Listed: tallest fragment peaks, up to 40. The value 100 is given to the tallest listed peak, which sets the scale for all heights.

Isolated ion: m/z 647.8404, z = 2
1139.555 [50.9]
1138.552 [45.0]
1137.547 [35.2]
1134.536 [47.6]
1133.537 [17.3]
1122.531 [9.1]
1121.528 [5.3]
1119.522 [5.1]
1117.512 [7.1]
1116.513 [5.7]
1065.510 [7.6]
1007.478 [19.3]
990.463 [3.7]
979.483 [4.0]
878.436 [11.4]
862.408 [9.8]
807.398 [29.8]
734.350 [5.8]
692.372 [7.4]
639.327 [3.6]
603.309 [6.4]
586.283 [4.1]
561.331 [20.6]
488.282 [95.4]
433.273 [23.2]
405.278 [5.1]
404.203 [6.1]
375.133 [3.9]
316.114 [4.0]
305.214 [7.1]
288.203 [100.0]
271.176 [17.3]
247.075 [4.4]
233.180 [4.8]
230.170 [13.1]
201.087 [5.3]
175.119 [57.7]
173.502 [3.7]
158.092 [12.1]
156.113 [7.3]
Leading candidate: (tmtpro)-QQMDAELR (very high)
Matched intensity: 63%
Bonds covered: 7 of 7
Measured neutral mass: 1293.666 Da
Order not shown by the fragments: none
Labelled peaks:
y1-NH3	158.092
y1	175.119
internal AE	201.087
internal MD	247.075
y2-NH3	271.176
y2	288.203
cleaved tag	305.214
internal DAE	316.114
internal QMD	375.133
a1	405.278
b1	433.273
y4	488.282
b2	561.331
y5-NH3	586.283
y5	603.309
precursor-NH3++	639.327
b3	692.372
y6	734.350
b4	807.398
y7	862.408
b5	878.436
a6	979.483
b6	1007.478

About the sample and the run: The sample material stems from Rattus norvegicus. Recorded for this sample: material: whole brain. The sample was digested using trypsin. These are HCD spectra acquired on Orbitrap Fusion.